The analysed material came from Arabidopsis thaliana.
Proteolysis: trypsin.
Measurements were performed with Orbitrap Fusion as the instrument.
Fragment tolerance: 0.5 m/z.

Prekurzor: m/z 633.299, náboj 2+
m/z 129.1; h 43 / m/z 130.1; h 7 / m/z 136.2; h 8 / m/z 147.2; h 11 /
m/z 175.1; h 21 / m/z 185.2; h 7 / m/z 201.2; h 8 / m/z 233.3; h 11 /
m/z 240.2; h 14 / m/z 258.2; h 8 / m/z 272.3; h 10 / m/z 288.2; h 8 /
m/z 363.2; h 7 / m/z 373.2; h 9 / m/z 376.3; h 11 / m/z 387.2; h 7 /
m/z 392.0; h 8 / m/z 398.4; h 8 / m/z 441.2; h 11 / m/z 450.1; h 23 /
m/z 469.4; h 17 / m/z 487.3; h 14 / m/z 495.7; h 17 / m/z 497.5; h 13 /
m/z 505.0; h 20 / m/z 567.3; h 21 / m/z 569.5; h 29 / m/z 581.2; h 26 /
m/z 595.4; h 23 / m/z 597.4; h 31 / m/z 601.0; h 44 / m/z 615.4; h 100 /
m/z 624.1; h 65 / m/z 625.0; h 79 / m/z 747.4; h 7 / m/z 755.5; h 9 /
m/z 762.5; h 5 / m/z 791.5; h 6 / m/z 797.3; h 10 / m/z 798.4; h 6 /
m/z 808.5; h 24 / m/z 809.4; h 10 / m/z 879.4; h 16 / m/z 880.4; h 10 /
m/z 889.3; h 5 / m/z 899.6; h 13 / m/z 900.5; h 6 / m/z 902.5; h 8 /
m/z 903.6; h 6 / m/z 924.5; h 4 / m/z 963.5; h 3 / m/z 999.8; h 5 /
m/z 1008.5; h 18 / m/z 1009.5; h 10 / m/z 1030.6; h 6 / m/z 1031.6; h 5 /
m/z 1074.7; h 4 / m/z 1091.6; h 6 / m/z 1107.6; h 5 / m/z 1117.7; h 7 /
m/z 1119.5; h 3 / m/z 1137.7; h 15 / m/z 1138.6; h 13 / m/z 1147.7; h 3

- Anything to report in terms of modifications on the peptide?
  No.

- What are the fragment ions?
  175.1 (y1); 469.4 (y3); 808.5 (y6); 879.4 (y7); 1008.5 (y8); 505.0 (y8 2+); 1137.7 (y9); 569.5 (y9 2+); 258.2 (b2); 387.2 (b3); 595.4 (b5); 797.3 (b7); 1091.6 (b9); 791.5 (y6-NH3); 1119.5 (y9-H2O); 240.2 (b2-H2O); 1074.7 (b9-NH3); 567.3 (y4-NH3 or a5); 624.1 (precursor-H2O 2+); 798.4 (b7 iso1); 809.4 (y6 iso1); 880.4 (y7 iso1); 1009.5 (y8 iso1); 1138.6 (y9 iso1)

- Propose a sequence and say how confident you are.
  KEEAHSDFFR
Probability correct: 0.99
Also possible: none in contention

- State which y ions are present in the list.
  y1, y3, y6, y7, y8 and y9.

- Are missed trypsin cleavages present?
  1, located after K1.